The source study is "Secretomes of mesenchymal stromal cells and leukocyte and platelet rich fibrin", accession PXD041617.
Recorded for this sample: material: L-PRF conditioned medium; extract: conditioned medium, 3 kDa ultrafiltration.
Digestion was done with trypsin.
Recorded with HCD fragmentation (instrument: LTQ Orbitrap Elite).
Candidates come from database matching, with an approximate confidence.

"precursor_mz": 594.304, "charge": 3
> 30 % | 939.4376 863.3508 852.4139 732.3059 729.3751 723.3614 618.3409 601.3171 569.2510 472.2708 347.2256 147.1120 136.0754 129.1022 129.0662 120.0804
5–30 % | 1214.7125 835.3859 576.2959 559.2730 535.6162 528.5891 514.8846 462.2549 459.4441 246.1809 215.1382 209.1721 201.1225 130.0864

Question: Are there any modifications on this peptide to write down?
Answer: No modifications to list.

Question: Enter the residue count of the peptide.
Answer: It has 15 residues.

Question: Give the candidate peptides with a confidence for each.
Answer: KETLEQLSEFNDSLK - near certain, 99%

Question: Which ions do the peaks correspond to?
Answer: 120.0804 (imm F) | 129.1022 (y1-H2O+) | 130.0864 (y1-NH3+) | 147.1120 (y1+) | 201.1225 (int(LS)) | 215.1382 (int(TL)) | 347.2256 (y3+) | 462.2549 (y4+) | 472.2708 (b4+) | 559.2730 (y5-NH3+) | 576.2959 (y5+) | 601.3171 (b5+) | 723.3614 (y6+) | 729.3751 (b6+) | 835.3859 (y7-NH3+) | 852.4139 (y7+) | 939.4376 (y8+)

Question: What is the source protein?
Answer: Protein LZIC (LZIC, Q8WZA0), residues 47 to 61.

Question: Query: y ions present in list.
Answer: y1, y3, y4, y5, y6, y7 and y8.

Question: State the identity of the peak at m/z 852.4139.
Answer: The peak at m/z 852.4139 is assigned to y7+, which represents the last 7 residues (EFNDSLK), charge 1+.

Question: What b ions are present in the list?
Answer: b4, b5 and b6.